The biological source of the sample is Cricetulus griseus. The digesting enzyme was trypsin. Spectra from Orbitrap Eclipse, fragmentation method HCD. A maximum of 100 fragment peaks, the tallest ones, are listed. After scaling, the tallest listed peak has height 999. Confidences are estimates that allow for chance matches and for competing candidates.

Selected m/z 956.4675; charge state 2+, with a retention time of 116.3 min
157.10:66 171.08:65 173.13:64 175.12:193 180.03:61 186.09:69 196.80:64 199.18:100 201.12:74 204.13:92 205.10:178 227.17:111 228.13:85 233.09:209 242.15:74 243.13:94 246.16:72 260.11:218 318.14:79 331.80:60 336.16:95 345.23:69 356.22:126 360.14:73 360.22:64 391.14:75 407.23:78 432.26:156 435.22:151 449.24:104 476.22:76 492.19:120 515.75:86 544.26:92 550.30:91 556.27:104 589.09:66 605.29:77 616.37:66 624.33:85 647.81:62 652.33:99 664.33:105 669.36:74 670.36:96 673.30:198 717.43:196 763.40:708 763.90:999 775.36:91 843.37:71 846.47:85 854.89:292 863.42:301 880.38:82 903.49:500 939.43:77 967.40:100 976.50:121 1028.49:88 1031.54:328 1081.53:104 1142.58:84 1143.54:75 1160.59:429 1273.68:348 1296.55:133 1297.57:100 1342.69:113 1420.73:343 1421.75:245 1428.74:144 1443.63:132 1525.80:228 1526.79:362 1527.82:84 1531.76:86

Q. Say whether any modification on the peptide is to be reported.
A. None to report.

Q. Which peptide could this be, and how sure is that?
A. TMMQFLEQGETALSVAR
Confidence: 0.99
Could also be: none

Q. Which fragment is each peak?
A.
903.49  y9
1160.59  y11
1273.68  y12
1420.73  y13
1031.54  y10
233.09  b2
717.43  y7
175.12  y1
205.10  a2
432.26  y4
1296.55  b11
492.19  b4
1531.76  y14-17
846.47  y8
1142.58  y11-18
1143.54  y11-17
391.14  int(MMQ)
246.16  y2
345.23  y3
616.37  y6
Likely co-fragmented peptide: IQENALPMMLAEPPQNLIAQSQSGTGK/3 at m/z 956.15, with y2 204.13, y5 449.24, y7 664.33, b6 669.36, y9 863.42, y10 976.50, b9 1028.49, y14 1428.74, y15 1525.80